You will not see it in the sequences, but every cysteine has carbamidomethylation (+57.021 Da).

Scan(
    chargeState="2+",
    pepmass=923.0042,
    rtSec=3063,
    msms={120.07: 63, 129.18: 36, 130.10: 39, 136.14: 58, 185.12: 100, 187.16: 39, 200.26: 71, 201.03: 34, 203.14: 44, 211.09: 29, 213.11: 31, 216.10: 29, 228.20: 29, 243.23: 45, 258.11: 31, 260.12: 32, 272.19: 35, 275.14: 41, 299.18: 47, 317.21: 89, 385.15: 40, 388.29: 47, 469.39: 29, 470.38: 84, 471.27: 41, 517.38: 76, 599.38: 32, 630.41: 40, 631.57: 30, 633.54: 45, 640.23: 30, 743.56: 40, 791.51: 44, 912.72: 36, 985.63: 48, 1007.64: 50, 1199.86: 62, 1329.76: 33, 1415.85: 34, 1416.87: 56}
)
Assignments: 129.18 -> y1-H2O, 185.12 -> b2-H2O, 203.14 -> b2, 275.14 -> y2, 299.18 -> b3-H2O, 317.21 -> b3, 388.29 -> y3, 517.38 -> y4, 630.41 -> y5, 743.56 -> y6, 985.63 -> y8, 1199.86 -> y10, 1415.85 -> y12
Best candidate: TTNISETINQILELQK (prob. 99%)
Elemental formula: C79H137N21O29; Calculated monoisotopic mass: 1843.9891 Da; Explained intensity: 39%; Protein: 4-hydroxy-3-methylbut-2-en-1-yl diphosphate synthase (flavodoxin) (ispG, P57374); Protein positions: 39-54; Precursor neutral mass: 1843.994 Da; Order not fixed by the main ion series: S5-E6, T7-I8, N9-Q10, Q15-K16

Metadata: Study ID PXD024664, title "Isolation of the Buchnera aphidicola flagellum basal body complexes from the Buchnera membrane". Sample: Buchnera aphidicola str. APS (Acyrthosiphon pisum). Buchnera cells isolated from pea aphids, lysed (lysozyme, EDTA, Triton, DNase), pH 10, 5000g spins, 30,000g pellet in TET buffer; SDS-PAGE bands excised; C18 nanoLC-MS/MS on Orbitrap Fusion, HCD; SEQUEST/Proteome Discoverer. Recorded for this sample: strain: APS (symbiont of Acyrthosiphon pisum); material: Buchnera cells isolated from pea aphids; host: Acyrthosiphon pisum line LSR1, 4th instar. For digestion, trypsin was used. The instrument in this experiment was Orbitrap Fusion. Fragments were measured at unit resolution, so match them within 0.5 m/z.